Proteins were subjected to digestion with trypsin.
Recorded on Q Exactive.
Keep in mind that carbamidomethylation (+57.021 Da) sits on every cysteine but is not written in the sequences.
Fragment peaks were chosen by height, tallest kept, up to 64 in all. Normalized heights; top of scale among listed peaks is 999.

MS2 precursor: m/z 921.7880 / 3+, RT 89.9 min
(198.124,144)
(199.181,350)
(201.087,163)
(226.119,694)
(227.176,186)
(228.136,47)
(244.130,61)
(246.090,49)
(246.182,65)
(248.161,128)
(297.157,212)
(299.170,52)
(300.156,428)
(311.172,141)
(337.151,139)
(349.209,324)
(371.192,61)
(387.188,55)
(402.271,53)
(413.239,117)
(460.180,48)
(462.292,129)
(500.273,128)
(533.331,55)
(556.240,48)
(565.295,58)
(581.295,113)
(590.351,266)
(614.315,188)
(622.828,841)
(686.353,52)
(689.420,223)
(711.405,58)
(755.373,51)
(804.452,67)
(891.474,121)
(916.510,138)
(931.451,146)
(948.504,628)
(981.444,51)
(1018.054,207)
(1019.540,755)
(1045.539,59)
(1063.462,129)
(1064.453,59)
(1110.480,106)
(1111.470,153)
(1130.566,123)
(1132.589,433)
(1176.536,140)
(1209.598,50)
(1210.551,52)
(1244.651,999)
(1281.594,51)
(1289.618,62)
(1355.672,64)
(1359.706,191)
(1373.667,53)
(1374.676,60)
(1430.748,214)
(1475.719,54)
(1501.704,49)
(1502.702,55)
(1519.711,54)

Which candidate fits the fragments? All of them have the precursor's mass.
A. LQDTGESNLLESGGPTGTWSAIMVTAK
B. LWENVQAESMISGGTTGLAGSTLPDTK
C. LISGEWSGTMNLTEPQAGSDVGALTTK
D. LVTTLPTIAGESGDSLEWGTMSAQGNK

Choice C, LISGEWSGTMNLTEPQAGSDVGALTTK.

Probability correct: 99%
Fragment annotation: 198.124 PQ-CO internal | 199.181 a2+ | 226.119 PQ internal | 227.176 b2+ | 228.136 NL internal | 246.090 MN internal | 248.161 y2+ | 297.157 PQA internal | 349.209 y3+ | 387.188 ISGE internal | 460.180 SGEW internal | 462.292 y4+ | 500.273 b5+ | 533.331 y5+ | 556.240 PQAGSD internal | 565.295 y12-H2O++ | 590.351 y6+ | 614.315 y13-NH3++ | 622.828 y13++ | 686.353 b6+ | 689.420 y7+ | 755.373 b7-H2O+ | 804.452 y8+ | 891.474 y9+ | 931.451 b9+ | 948.504 y10+ | 1019.540 y11+ | 1130.566 y12-NH3+ | 1176.536 b11+ | 1244.651 y13+ | 1289.618 b12+ | 1355.672 y14-H2O+ | 1501.704 b14-H2O+ | 1502.702 b14-NH3+ | 1519.711 b14+